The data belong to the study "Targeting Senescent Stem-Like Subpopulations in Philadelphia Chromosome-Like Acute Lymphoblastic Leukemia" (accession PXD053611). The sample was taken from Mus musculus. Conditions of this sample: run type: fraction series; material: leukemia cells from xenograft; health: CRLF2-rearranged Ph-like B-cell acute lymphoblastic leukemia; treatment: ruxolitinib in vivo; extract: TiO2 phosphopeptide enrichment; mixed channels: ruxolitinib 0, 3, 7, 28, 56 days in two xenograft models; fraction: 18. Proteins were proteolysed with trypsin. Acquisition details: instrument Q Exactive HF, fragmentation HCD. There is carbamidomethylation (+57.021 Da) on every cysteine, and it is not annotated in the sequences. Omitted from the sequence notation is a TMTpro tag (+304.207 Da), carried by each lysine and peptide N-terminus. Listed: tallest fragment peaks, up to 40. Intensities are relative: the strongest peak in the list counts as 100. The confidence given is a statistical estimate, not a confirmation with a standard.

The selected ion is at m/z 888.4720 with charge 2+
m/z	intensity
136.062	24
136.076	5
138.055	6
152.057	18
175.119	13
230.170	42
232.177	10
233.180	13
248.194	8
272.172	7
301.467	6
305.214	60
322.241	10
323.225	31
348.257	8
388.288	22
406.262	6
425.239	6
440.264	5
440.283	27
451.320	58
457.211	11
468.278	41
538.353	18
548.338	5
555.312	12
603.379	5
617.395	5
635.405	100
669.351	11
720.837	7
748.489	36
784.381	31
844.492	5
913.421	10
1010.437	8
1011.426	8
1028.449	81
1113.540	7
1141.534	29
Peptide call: YSNDEDLPSK, very high
Molecular formula: C65[13C]14H124N14[15N]4O27
Theoretical neutral mass: 1774.9234 Da
Precursor mass error: +3.4 ppm
Intensity explained: 67%
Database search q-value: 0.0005
Measured neutral mass: 1774.929 Da
Order taken from the database: none
Marked peaks: immonium Y = 136.076; whole tag = 305.214; a_1 = 440.283; y_1 = 451.320; b_1 = 468.278; y_2 = 538.353; b_2 = 555.312; y_3-H2O = 617.395; y_3 = 635.405; b_3 = 669.351; y_4 = 748.489; b_4 = 784.381; b_5 = 913.421; b_6-H2O = 1010.437; b_6-NH3 = 1011.426; b_6 = 1028.449; a_7 = 1113.540; b_7 = 1141.534